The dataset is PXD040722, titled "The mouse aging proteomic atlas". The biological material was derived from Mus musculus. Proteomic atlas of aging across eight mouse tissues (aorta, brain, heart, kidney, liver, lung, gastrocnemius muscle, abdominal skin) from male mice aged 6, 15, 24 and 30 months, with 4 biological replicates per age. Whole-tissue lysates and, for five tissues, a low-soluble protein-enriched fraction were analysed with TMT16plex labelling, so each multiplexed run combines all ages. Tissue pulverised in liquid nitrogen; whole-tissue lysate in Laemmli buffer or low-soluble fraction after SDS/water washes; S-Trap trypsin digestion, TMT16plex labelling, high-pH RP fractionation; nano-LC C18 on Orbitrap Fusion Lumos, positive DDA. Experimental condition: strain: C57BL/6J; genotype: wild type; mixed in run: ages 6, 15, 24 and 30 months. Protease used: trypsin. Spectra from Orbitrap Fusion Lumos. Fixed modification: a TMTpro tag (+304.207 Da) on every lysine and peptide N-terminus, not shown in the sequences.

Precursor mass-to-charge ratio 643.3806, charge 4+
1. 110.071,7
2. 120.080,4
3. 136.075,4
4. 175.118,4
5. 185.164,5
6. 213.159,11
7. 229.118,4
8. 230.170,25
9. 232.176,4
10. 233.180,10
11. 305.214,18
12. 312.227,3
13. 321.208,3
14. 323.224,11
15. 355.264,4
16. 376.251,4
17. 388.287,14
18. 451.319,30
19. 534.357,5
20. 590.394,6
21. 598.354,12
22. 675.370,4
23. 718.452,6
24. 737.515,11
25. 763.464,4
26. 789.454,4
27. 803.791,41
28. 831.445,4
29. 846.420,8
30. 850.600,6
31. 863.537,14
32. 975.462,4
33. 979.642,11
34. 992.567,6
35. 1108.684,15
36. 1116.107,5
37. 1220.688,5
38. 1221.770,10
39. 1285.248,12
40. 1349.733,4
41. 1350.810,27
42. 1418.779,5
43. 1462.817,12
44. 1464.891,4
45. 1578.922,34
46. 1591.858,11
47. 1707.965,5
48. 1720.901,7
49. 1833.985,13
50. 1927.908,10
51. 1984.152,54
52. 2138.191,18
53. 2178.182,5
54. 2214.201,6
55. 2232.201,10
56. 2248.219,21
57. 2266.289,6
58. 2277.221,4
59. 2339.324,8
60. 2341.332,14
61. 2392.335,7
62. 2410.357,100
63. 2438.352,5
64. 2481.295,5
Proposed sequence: KLEELELDEQQRK
Match confidence: 0.99
Modified residues: only the fixed ones
Theoretical neutral mass: 2569.4897 Da
Share of listed intensity explained: 33%
Species: Mus musculus
Neutral mass: 2569.493 Da
Stretches of unproven order: L7-D8, Q10-R12
Explained peaks:
305.214  intact tag
451.319  y_1
590.394  y_2-NH3
675.370  y_8^2+
718.452  y_3-NH3
737.515  b_1
850.600  b_2
863.537  y_4
979.642  b_3
1108.684  b_4
1220.688  y_7
1221.770  b_5
1349.733  y_8
1350.810  b_6
1462.817  y_9
1578.922  b_8
1591.858  y_10
1707.965  b_9
1720.901  y_11
1833.985  y_12